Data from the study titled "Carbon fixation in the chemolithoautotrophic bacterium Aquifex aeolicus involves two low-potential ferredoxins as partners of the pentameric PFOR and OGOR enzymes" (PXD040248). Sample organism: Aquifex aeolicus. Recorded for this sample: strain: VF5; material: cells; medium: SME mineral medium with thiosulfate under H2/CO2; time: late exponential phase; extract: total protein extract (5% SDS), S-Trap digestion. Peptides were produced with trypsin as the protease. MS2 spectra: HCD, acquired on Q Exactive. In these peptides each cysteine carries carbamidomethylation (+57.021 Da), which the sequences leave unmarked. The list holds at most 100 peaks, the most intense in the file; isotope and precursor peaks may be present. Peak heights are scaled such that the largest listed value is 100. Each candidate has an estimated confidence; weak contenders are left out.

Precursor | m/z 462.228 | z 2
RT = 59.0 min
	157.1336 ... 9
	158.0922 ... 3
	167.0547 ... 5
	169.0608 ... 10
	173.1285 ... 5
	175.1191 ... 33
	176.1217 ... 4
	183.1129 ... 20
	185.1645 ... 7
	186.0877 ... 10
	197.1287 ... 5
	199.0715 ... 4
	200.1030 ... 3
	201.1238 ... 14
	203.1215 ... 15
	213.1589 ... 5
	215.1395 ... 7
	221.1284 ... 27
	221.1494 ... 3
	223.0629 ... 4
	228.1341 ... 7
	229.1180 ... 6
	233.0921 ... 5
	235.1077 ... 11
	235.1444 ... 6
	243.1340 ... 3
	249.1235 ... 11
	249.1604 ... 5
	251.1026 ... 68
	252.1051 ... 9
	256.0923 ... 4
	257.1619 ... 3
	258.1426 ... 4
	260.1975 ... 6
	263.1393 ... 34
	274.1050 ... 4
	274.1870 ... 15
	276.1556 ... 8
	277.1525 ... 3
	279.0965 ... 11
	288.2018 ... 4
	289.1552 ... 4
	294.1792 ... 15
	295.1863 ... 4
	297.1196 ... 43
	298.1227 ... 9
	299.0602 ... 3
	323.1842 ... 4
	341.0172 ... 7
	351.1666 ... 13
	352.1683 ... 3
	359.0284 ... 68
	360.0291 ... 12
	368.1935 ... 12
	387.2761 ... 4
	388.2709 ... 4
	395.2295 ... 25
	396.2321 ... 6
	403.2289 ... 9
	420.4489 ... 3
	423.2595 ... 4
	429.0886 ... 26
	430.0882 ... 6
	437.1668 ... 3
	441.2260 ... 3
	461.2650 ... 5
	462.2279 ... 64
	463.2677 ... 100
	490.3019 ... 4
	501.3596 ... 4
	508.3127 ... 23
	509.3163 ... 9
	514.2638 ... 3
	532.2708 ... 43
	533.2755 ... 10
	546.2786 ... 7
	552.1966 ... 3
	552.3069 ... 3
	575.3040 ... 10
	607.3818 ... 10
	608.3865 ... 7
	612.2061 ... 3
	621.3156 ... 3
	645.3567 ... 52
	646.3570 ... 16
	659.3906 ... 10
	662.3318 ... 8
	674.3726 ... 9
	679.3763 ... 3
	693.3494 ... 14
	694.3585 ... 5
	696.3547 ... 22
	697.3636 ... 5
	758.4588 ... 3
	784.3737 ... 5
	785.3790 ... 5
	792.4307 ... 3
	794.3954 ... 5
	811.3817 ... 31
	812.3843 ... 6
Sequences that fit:
1. DYIEEVR (prob. 99%)
Elemental formula: C40H62N10O15 | Share of listed intensity explained: 28% | Bond coverage: 5 of 6 | Neutral mass: 922.441 Da | Order not fixed by the main ion series: D1-Y2
Ions assigned: 175.1191 is y1 +R | 274.1870 is y2 +V | 403.2289 is y3 +E | 532.2708 is y4 +E | 645.3567 is y5 +I | 323.1842 is y5++ | 279.0965 is b2 +DY | 158.0922 is y1-NH3 | 257.1619 is y2-NH3 | 514.2638 is y4-H2O | 251.1026 is a2 | 462.2279 is prec++ | 176.1217 is y1 M+1 | 252.1051 is a2 M+1 | 533.2755 is y4 M+1 | 646.3570 is y5 M+1